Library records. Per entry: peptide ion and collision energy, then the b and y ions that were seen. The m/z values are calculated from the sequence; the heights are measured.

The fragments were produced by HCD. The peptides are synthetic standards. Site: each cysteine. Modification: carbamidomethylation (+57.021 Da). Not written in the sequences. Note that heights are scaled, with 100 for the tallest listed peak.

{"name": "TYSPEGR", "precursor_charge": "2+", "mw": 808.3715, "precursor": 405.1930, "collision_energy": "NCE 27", "peaks": [[175.1190,18,"y1"],[229.6215,11,"y4 2+"],[232.1404,14,"y2"],[265.1183,25,"b2"],[273.1375,5,"y5 2+"],[458.2358,41,"y4"],[545.2678,100,"y5"],[708.3311,4,"y6"]]}

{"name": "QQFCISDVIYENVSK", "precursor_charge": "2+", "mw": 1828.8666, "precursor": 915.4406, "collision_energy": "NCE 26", "peaks": [[147.1128,4,"y1"],[234.1448,16,"y2"],[257.1244,33,"b2"],[333.2133,7,"y3"],[404.1928,24,"b3"],[447.2562,18,"y4"],[564.2235,6,"b4"],[576.2988,21,"y5"],[677.3076,5,"b5"],[713.8478,3,"y12 2+"],[739.3621,49,"y6"],[764.3396,3,"b6"],[787.3820,3,"y13 2+"],[852.4462,37,"y7"],[951.5146,16,"y8"],[978.4349,2,"b8"],[1066.5415,26,"y9"],[1153.5735,100,"y10"],[1266.6576,36,"y11"],[1426.6882,25,"y12"],[1573.7567,41,"y13"]]}

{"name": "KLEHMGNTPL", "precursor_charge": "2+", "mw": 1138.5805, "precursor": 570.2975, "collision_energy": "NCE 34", "peaks": [[132.1019,6,"y1"],[229.1547,100,"y2"],[242.1863,1,"b2"],[330.2024,5,"y3"],[348.6785,1,"b6 2+"],[371.2289,2,"b3"],[405.7000,5,"b7 2+"],[456.2238,5,"b8 2+"],[504.7502,4,"b9 2+"],[508.2878,6,"b4"],[639.3283,6,"b5"],[696.3497,2,"b6"],[769.3661,1,"y7"],[810.3927,7,"b7"],[911.4404,21,"b8"],[1011.4928,4,"y9"]]}

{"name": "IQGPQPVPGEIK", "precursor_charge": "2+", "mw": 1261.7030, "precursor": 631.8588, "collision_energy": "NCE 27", "peaks": [[147.1128,5,"y1"],[242.1499,46,"b2"],[260.1969,10,"y2"],[299.1714,13,"b3"],[370.2211,1,"y7 2+"],[389.2395,1,"y3"],[396.2242,1,"b4"],[434.2504,1,"y8 2+"],[446.2609,2,"y4"],[482.7767,19,"y9 2+"],[511.2875,24,"y10 2+"],[524.2827,7,"b5"],[543.3137,63,"y5"],[575.3168,18,"y11 2+"],[621.3355,1,"b6"],[642.3821,3,"y6"],[720.4039,15,"b7"],[739.4349,72,"y7"],[867.4935,3,"y8"],[874.4781,1,"b9"],[964.5462,17,"y9"],[1003.5208,5,"b10"],[1021.5677,100,"y10"],[1116.6047,2,"b11"],[1149.6262,1,"y11"]]}

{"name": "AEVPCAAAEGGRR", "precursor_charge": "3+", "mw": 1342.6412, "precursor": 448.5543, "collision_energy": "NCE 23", "peaks": [[175.1190,1,"y1"],[201.0870,25,"b2"],[223.1351,1,"y4 2+"],[300.1554,6,"b3"],[358.6935,1,"y7 2+"],[394.2121,1,"y8 2+"],[445.2630,1,"y4"],[474.2274,3,"y9 2+"],[522.7538,100,"y10 2+"],[572.2880,27,"y11 2+"],[636.8093,3,"y12 2+"],[645.3427,1,"y6"],[699.3130,1,"b7"]]}

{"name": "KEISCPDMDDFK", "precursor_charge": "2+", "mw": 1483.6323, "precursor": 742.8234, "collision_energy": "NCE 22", "peaks": [[147.1128,14,"y1"],[258.1448,8,"b2"],[294.1812,100,"y2"],[371.2289,24,"b3"],[409.2082,20,"y3"],[458.2609,8,"b4"],[514.1966,1,"y8 2+"],[524.2351,5,"y4"],[596.2365,2,"b10 2+"],[614.2546,2,"y10 2+"],[618.2916,25,"b5"],[655.2756,22,"y5"],[669.7707,1,"b11 2+"],[678.7759,4,"y11 2+"],[715.3444,2,"b6"],[770.3026,2,"y6"],[830.3713,18,"b7"],[867.3553,39,"y7"],[961.4117,4,"b8"],[1027.3860,11,"y8"],[1076.4387,12,"b9"],[1114.4180,28,"y9"],[1191.4657,59,"b10"],[1227.5021,27,"y10"],[1338.5341,13,"b11"],[1356.5447,25,"y11"]]}

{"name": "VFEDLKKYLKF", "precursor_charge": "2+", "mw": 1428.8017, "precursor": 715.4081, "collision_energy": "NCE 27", "peaks": [[166.0863,4,"y1"],[247.1441,23,"b2"],[294.1812,25,"y2"],[376.1867,4,"b3"],[407.2653,4,"y3"],[470.3049,2,"y7 2+"],[491.2137,10,"b4"],[512.2791,1,"b8 2+"],[527.8184,5,"y8 2+"],[568.8212,3,"b9 2+"],[570.3286,5,"y4"],[592.3397,19,"y9 2+"],[604.2977,5,"b5"],[632.8687,100,"b10 2+"],[665.8739,40,"y10 2+"],[698.4236,11,"y5"],[732.3926,2,"b6"],[826.5186,11,"y6"],[860.4876,5,"b7"],[939.6026,8,"y7"],[1023.5510,8,"b8"],[1054.6295,11,"y8"],[1136.6350,24,"b9"],[1183.6721,21,"y9"],[1330.7406,3,"y10"]]}